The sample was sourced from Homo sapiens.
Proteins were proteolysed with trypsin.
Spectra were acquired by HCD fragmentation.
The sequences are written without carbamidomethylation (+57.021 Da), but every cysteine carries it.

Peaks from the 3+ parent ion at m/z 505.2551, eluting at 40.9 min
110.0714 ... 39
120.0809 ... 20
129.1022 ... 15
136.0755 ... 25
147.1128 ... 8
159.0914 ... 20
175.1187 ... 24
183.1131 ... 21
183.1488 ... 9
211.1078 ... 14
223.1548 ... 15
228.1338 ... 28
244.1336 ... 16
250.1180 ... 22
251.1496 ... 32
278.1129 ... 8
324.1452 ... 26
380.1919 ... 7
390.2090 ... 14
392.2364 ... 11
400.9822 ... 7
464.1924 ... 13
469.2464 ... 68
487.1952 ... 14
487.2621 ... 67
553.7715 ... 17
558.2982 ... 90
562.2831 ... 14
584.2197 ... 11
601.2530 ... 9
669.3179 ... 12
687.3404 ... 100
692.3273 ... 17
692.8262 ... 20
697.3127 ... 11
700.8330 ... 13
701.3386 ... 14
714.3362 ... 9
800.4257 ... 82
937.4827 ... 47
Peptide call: INYWHLEAPSQR
P(correct): 99%
Competing matches: none found
Modifications: none | Formula: C69H100N20O19 | Error: -2.6 ppm | Organism: Homo sapiens | Residues whose order the peaks leave open: S10-Q11
What each peak is:
175.12	y1
390.21	y3
487.26	y4
244.13	y4^2+
558.30	y5
687.34	y6
800.43	y7
937.48	y8
469.25	y8^2+
562.28	y9^2+
700.83	y11^2+
228.13	b2
714.34	b5
692.33	y11-NH3^2+
211.11	b2-NH3
697.31	b5-NH3
553.77	b9-H2O^2+
223.15	internal HL-CO
250.12	internal NY-CO
251.15	internal HL
278.11	internal NY
324.15	internal WH
380.19	internal HLE
464.19	internal NYW
601.25	internal NYWH
110.07	imm. H
136.08	imm. Y
159.09	imm. W
692.83	y11-NH3^2+ iso1
701.34	y11^2+ iso1